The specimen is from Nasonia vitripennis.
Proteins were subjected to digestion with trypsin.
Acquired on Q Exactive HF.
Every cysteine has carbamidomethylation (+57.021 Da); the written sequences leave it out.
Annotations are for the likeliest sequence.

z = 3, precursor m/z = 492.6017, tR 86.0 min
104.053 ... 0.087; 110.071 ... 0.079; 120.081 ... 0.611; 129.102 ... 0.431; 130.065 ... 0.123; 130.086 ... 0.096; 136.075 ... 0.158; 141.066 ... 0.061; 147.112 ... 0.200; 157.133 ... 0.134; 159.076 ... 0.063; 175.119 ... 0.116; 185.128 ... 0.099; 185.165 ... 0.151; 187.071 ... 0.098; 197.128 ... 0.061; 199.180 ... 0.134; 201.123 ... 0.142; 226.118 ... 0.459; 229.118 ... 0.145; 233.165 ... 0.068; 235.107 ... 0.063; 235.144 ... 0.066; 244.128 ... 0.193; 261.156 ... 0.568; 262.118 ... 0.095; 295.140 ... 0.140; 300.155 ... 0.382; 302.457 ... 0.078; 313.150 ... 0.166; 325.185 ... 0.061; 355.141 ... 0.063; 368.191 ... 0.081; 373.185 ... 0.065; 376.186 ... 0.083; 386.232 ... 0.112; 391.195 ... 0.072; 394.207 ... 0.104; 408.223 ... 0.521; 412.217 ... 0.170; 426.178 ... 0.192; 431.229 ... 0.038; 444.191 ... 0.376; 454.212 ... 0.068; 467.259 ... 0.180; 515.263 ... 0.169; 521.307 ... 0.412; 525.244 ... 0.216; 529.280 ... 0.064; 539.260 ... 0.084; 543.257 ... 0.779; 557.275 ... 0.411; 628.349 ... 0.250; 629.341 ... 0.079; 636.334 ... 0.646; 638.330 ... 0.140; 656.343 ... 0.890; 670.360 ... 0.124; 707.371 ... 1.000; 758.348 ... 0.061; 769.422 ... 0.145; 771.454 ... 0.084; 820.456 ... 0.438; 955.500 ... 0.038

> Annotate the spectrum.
{"y1 +K": 147.112, "y2 +N": 261.156, "y3 +F": 408.223, "y4 +L": 521.307, "y5 +D": 636.334, "y6 +A": 707.371, "y7 +L": 820.456, "b2 +VP": 197.128, "b4 +GA": 325.185, "b5 +S": 412.217, "b6 +M": 543.257, "b7 +I": 656.343, "b8 +L": 769.422, "y1-18": 129.102, "y1-17": 130.086, "y2-17": 244.128, "y3-17": 391.195, "b5-18": 394.207, "b6-18": 525.244, "b7-18": 638.330, "a6": 515.263, "a7": 628.349, "int AS-18": 141.066, "int LA-28": 157.133, "int AS": 159.076, "int LA": 185.128, "int AD": 187.071, "int DL-28": 201.123, "int PGA": 226.118, "int DL": 229.118, "int FN": 262.118, "int LAD": 300.155, "int PGAS": 313.150, "int DLF": 376.186, "int PGASM": 444.191, "int PGASMI": 557.275, "imm. M": 104.053, "imm. F": 120.081}

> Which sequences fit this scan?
{"VPGASMILADLFNK": 0.98}

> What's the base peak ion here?
It is y6 at m/z 707.371: the last 6 residues (ADLFNK), charge 1+.

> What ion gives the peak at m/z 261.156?
m/z 261.156 corresponds to y2, i.e. the last 2 residues (NK), charge 1+.